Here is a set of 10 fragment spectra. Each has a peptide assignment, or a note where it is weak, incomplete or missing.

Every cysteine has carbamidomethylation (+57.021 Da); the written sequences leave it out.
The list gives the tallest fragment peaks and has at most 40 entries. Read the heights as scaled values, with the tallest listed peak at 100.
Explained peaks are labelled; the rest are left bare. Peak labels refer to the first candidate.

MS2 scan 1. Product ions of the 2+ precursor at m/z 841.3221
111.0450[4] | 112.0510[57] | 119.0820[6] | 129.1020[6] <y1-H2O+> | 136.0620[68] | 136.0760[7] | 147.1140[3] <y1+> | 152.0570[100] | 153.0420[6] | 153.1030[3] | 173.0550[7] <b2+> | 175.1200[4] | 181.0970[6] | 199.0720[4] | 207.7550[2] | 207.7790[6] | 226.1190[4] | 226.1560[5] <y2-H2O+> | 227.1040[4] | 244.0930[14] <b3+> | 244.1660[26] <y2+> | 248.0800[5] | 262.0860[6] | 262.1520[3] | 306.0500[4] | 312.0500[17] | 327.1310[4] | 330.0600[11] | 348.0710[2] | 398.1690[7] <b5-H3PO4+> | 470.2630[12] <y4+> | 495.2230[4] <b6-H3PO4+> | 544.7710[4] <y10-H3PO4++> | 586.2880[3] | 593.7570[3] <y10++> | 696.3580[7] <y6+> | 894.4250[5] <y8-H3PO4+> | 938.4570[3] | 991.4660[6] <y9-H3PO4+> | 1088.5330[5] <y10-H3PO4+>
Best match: DGAAT[+79.9663]PPS[+79.9663]EPEPEPK - 0.99
Mods: phosphorylation on T5 and phosphorylation on S8 | Mass error: -1.5 ppm | Explained intensity: 25% | Backbone bonds with an ion: 7 of 14 | Organism: Neurospora crassa | Order not shown by the fragments: D1-G2, A4-T5, P6-E9, P10-E11, P12-E13

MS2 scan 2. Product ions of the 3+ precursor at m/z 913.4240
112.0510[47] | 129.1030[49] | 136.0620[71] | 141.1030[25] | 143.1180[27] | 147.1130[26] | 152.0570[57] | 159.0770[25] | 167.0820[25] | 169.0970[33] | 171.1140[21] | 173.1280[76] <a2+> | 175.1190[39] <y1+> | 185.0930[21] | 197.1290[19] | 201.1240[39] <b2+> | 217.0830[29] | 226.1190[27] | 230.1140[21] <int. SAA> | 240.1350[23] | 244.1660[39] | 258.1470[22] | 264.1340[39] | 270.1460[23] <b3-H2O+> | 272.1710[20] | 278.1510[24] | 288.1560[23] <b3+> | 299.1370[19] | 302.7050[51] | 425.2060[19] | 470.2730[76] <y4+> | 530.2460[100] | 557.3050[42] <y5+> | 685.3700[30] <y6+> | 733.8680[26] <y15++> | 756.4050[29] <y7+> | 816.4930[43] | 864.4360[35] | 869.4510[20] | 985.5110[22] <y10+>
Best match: SISAASAESSTIS[+79.9663]PPASEASAAQSPPTR - 0.30 or SISAAS[+79.9663]AESSTISPPASEASAAQSPPTR - 0.30 or SISAASAES[+79.9663]STISPPASEASAAQSPPTR - 0.10 or SISAASAESS[+79.9663]TISPPASEASAAQSPPTR - 0.05 or other - 0.25

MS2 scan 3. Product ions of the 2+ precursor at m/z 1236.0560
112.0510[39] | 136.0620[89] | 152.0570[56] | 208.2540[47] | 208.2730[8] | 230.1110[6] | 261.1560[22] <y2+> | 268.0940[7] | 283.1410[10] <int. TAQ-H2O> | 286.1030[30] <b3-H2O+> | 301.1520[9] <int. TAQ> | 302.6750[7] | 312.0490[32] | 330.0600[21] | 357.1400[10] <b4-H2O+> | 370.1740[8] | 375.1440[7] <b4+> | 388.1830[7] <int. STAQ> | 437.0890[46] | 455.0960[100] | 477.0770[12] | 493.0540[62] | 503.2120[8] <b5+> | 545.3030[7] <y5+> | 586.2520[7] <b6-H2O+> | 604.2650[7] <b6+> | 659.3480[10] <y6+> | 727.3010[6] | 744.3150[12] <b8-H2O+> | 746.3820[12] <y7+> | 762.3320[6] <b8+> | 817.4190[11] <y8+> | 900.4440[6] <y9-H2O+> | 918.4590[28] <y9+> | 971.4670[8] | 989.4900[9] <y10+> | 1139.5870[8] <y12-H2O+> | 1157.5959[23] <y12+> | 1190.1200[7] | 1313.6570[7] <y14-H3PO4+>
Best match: DSTAQTSAQVASS[+79.9663]PAATASNGNLNK - 0.70 or DSTAQTSAQVAS[+79.9663]SPAATASNGNLNK - 0.25
Organism: Neurospora crassa

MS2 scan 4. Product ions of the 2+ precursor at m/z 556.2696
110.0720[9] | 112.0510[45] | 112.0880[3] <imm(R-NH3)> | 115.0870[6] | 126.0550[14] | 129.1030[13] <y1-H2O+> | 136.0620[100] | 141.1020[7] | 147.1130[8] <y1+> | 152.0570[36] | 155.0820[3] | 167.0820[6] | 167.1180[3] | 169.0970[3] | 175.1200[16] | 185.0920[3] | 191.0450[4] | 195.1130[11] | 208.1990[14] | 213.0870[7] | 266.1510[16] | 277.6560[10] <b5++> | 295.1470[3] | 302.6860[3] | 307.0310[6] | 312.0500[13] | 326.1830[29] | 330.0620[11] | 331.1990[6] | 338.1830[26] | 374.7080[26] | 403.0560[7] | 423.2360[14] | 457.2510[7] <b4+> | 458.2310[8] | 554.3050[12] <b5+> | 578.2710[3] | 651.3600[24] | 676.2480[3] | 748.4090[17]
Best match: KDGRPMLS[+79.9663]K - 0.85 or other - 0.15
Mods: phosphorylation on S8 | Mass error: -0.9 ppm | Explained intensity: 10% | Backbone bonds with an ion: 3 of 8 | Organism: Neurospora crassa | Order not shown by the fragments: K1-R4, M6-S8

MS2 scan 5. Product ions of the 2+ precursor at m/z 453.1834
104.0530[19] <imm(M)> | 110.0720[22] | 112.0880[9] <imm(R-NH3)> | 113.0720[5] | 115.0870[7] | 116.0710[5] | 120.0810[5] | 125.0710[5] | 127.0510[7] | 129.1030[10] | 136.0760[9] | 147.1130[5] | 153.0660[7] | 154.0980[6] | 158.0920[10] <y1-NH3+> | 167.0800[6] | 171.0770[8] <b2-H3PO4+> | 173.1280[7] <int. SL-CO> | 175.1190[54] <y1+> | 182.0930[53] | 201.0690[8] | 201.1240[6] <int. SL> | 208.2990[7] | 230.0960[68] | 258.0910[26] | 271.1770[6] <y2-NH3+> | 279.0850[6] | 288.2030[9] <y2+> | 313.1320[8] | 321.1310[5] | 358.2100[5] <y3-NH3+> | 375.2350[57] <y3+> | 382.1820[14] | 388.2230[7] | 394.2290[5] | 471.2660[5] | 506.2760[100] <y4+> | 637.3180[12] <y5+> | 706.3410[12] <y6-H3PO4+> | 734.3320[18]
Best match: TS[+79.9663]MMSLR - 0.90 or T[+79.9663]SMMSLR - 0.10
Mods: phosphorylation on S2 | Mass error: -2.8 ppm | Explained intensity: 49% | Backbone bonds with an ion: 5 of 6 | Organism: Neurospora crassa | Order not shown by the fragments: T1-S2

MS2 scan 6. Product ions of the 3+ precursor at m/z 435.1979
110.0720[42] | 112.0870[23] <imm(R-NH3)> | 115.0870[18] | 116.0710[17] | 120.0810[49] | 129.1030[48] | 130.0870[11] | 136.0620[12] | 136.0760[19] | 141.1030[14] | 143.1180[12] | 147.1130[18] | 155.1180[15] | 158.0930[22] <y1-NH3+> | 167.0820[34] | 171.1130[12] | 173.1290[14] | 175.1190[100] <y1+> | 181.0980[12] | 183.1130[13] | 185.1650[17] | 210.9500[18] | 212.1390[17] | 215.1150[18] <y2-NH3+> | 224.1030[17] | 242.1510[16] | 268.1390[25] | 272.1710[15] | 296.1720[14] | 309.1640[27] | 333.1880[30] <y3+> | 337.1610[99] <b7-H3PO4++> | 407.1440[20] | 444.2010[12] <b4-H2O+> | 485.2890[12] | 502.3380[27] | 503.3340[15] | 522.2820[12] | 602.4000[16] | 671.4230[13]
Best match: RMSSAT[+79.9663]GSLTGR - 0.55 or RMSSATGS[+79.9663]LTGR - 0.20 or RMSS[+79.9663]ATGSLTGR - 0.10 or RMS[+79.9663]SATGSLTGR - 0.05
Organism: Neurospora crassa

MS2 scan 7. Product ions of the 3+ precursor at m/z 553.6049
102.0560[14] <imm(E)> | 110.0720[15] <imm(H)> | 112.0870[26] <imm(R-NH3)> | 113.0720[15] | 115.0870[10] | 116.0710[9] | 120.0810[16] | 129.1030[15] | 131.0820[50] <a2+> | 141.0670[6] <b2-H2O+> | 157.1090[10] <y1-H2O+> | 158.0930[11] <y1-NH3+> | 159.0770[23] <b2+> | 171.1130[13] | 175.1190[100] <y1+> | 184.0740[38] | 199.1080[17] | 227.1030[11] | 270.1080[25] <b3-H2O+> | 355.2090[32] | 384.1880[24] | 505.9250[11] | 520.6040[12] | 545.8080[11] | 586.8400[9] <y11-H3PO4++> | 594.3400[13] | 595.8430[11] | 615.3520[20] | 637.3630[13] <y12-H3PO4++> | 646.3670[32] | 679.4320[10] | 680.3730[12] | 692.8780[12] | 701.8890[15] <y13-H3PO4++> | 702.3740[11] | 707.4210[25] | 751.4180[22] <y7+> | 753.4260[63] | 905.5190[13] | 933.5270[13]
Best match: SAETS[+79.9663]PVRPALGHTR - 0.55 or SAET[+79.9663]SPVRPALGHTR - 0.20 or S[+79.9663]AETSPVRPALGHTR - 0.10
Organism: Neurospora crassa

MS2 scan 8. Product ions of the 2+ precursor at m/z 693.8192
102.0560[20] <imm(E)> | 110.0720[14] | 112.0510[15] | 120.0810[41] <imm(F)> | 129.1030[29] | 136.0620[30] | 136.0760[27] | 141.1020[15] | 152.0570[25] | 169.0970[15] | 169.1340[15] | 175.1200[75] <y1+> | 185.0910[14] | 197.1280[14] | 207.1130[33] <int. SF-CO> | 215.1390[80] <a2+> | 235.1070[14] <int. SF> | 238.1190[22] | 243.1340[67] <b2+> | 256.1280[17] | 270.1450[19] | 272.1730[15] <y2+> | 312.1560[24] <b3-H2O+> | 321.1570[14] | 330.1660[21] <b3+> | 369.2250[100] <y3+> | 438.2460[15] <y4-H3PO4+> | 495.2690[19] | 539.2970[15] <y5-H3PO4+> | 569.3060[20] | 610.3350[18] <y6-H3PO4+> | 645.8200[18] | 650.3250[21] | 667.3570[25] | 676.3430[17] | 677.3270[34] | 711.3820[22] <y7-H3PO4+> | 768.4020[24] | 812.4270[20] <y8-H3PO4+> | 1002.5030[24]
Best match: LESFTTATS[+79.9663]PPR - 0.98
Mods: phosphorylation on S9 | Mass error: +0.7 ppm | Explained intensity: 54% | Backbone bonds with an ion: 5 of 11 | Organism: Neurospora crassa | Order not shown by the fragments: L1-E2, F4-S9

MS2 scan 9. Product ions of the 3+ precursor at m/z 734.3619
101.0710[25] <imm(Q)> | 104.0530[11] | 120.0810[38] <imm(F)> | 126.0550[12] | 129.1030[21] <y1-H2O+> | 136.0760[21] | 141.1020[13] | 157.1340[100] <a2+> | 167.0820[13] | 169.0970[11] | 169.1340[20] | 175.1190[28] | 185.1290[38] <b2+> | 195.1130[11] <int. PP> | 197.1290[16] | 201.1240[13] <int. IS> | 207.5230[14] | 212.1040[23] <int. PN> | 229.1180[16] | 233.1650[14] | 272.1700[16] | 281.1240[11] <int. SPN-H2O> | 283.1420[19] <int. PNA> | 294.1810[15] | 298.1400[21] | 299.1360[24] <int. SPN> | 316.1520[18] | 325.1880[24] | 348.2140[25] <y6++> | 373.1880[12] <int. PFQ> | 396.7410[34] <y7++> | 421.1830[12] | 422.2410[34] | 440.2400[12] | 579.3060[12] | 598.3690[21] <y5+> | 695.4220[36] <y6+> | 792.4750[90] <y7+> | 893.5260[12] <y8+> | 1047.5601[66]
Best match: AISSPNAQS[+79.9663]PFQTPPPTRPK - 0.55 or AISS[+79.9663]PNAQSPFQTPPPTRPK - 0.30 or AIS[+79.9663]SPNAQSPFQTPPPTRPK - 0.05
Organism: Neurospora crassa

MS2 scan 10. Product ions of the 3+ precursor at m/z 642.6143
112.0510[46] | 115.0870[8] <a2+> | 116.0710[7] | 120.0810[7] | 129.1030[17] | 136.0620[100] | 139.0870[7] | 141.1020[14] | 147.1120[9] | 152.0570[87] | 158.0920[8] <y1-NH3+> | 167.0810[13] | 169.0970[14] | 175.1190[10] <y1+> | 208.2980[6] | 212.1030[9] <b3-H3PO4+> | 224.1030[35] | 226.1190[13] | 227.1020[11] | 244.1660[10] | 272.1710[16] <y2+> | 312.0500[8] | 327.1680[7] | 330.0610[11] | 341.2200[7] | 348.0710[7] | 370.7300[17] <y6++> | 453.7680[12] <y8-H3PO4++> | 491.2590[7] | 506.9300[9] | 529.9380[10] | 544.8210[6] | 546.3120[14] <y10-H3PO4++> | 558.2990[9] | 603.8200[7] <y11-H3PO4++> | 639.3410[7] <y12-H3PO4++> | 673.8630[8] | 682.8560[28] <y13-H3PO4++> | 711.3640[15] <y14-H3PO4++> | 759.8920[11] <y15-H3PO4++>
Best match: AAS[+79.9663]PGSADNAPS[+79.9663]PSKRPR - 0.98
Mods: phosphorylation on S3 and phosphorylation on S12 | Mass error: +0.9 ppm | Explained intensity: 25% | Backbone bonds with an ion: 3 of 17 | Organism: Neurospora crassa | Order not shown by the fragments: A1-S12, P13-R16

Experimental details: Organism(s): Neurospora crassa. The proteins had been digested by trypsin. Instrument = Q Exactive.